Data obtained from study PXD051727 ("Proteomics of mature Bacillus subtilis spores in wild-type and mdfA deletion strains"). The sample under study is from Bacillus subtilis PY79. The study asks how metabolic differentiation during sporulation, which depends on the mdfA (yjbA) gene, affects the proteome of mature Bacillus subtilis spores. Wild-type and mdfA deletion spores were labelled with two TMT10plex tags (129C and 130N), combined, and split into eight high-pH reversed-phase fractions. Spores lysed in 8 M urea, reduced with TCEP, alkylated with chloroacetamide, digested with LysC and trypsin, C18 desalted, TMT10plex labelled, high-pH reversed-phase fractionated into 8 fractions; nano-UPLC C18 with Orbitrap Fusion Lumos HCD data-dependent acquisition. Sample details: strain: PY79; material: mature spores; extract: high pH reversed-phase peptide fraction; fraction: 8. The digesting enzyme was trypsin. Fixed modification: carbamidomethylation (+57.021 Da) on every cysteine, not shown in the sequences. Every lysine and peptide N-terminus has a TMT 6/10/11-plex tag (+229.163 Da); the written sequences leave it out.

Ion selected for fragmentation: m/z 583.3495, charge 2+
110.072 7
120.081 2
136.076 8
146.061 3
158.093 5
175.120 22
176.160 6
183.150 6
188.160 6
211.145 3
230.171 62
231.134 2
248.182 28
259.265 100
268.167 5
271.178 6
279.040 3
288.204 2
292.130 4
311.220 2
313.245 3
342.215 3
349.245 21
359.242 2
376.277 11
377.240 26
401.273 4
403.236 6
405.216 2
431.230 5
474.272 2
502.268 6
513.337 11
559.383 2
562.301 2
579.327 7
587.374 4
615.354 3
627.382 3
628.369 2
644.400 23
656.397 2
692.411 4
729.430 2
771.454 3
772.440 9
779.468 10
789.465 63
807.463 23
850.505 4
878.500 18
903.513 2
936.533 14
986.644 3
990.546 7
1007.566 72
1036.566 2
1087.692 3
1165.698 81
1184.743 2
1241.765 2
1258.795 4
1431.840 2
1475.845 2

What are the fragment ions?
- imm. F, 120.081
- imm. Y, 136.076
- y(1)-NH3, 158.093
- y(1), 175.120
- intact tag, 230.171
- int PIG, 268.167
- y(2)-NH3, 271.178
- y(2), 288.204
- int GYA, 292.130
- y(3)-NH3, 342.215
- a(1), 349.245
- y(3), 359.242
- b(1), 377.240
- int IGYA, 405.216
- int PIGY, 431.230
- int PIGYA, 502.268
- a(3), 559.383
- y(5)-NH3, 562.301
- y(5), 579.327
- b(3), 587.374
- int PIGYAL, 615.354
- b(4), 644.400
- y(6), 692.411
- y(7)-NH3, 772.440
- a(5), 779.468
- y(7), 789.465
- b(5), 807.463
- a(6), 850.505
- b(6), 878.500
- prec, 1165.698

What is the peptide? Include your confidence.
1. FPIGYALR (0.99)

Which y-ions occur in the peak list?
y1, y2, y3, y5, y6 and y7.

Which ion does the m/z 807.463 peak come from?
For m/z 807.463, the assignment is b(5): the first 5 residues (FPIGY), charge 1+.